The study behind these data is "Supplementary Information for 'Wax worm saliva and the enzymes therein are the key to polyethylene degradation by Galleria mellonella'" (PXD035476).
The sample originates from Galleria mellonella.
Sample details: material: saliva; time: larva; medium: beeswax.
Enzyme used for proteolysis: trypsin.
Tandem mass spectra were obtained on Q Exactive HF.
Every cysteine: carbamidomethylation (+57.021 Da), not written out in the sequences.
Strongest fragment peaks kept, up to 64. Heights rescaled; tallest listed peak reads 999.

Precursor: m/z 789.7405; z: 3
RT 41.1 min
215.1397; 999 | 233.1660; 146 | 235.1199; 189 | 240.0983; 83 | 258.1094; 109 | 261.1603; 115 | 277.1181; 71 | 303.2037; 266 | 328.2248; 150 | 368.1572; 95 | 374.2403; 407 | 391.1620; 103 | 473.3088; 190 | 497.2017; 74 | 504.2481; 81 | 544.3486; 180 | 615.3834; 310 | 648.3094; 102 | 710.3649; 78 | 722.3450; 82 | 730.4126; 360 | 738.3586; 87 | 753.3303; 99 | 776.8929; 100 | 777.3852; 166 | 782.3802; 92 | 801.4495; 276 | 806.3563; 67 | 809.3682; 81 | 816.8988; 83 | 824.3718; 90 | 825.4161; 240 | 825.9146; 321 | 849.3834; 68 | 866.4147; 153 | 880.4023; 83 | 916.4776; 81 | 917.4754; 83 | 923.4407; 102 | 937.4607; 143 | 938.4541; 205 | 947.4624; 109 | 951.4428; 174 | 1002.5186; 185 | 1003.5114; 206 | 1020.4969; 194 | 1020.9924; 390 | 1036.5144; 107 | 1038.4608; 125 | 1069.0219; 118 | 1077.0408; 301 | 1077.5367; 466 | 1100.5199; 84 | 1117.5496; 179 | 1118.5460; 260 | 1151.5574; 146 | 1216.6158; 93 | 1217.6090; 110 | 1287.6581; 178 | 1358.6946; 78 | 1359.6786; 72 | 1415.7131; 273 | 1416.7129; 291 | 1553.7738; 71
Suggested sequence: TIIFENPHGAAVDSNADAAVAGVK
Probability correct: 0.99
PTMs: none | Mass error: +5.5 ppm | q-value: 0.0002 | Species: Galleria mellonella | Stretches of unproven order: T1-I2, F4-N6, S14-N15, G22-K24
Marked peaks: b2 at 215.1397, int(IF-CO) at 233.1660, int(PH) at 235.1199, int(ADA) at 258.1094, int(IF) at 261.1603, int(FE) at 277.1181, y3 at 303.2037, b3 at 328.2248, y4 at 374.2403, int(FEN) at 391.1620, y5 at 473.3088, int(IFEN) at 504.2481, y6 at 544.3486, y7 at 615.3834, y8 at 730.4126, y17(2+) at 776.8929, y9 at 801.4495, y18-NH3(2+) at 816.8988, y18(2+) at 825.4161, y18(2+)+i at 825.9146, y20-NH3(2+) at 938.4541, y11 at 1002.5186, y21(2+) at 1020.4969, y21(2+)+i at 1020.9924, y22(2+) at 1077.0408, y22(2+)+i at 1077.5367, y12-NH3 at 1100.5199, y12 at 1117.5496, y13 at 1216.6158, y13+i at 1217.6090, y14 at 1287.6581, y15 at 1358.6946, y16 at 1415.7131, y16+i at 1416.7129